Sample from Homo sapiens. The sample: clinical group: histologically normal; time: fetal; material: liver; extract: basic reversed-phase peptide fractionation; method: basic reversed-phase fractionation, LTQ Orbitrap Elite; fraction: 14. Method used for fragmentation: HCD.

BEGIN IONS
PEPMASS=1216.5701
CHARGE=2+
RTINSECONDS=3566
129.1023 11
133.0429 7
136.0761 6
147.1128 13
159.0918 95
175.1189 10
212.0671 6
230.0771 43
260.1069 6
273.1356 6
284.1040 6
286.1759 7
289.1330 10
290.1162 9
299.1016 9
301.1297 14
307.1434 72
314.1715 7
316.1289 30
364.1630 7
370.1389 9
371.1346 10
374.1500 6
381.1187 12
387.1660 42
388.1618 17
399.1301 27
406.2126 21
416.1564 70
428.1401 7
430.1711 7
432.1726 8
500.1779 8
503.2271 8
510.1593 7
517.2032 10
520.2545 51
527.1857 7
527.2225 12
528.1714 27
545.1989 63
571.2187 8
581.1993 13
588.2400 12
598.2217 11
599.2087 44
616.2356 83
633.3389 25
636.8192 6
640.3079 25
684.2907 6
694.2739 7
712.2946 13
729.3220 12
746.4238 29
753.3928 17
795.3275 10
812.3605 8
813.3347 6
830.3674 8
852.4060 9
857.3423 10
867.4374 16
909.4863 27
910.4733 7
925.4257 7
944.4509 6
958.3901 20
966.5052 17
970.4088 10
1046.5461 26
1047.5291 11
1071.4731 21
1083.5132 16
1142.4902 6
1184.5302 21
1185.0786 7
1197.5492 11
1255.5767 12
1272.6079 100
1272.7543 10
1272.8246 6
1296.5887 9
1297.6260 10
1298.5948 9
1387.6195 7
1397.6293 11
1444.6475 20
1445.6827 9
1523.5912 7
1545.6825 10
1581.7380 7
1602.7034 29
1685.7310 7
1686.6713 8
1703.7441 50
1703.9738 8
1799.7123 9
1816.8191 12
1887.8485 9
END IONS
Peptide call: DNWEAITGTGDPEHYLINVC[Carbamidomethyl]K
Confidence: confident
Alternative assignments: -
Monoisotopic mass: 2431.1114 Da | Precursor error: +5.8 ppm | Matched intensity: 61% | Bonds covered: 15 of 20 | Protein's organism: Homo sapiens
Identified fragments: {"y1-18": 129.1023, "imm. C(cam)": 133.0429, "imm. Y": 136.0761, "y1": 147.1128, "imm. W": 159.0918, "b2-18": 212.0671, "b2": 230.0771, "int VC[Carbamidomethyl]": 260.1069, "int NW-28": 273.1356, "int AIT": 286.1759, "y2-18": 289.1330, "y2-17": 290.1162, "int NW": 301.1297, "y2": 307.1434, "int EAI": 314.1715, "int WE": 316.1289, "int PEH": 364.1630, "int NVC[Carbamidomethyl]": 374.1500, "int WEA": 387.1660, "a3": 388.1618, "b3-17": 399.1301, "y3": 406.2126, "b3": 416.1564, "int NWE": 430.1711, "y4-17": 503.2271, "a4": 517.2032, "y4": 520.2545, "b4-18": 527.1857, "int PEHY": 527.2225, "b4-17": 528.1714, "b4": 545.1989, "a5": 588.2400, "b5-18": 598.2217, "b5-17": 599.2087, "b5": 616.2356, "y5": 633.3389, "y10^2": 636.8192, "int PEHYL": 640.3079, "b6-17": 712.2946, "b6": 729.3220, "y6": 746.4238, "int PEHYLI": 753.3928, "b7-18": 812.3605, "b7-17": 813.3347, "b7": 830.3674, "y15^2": 852.4060, "y7": 909.4863, "y8": 1046.5461}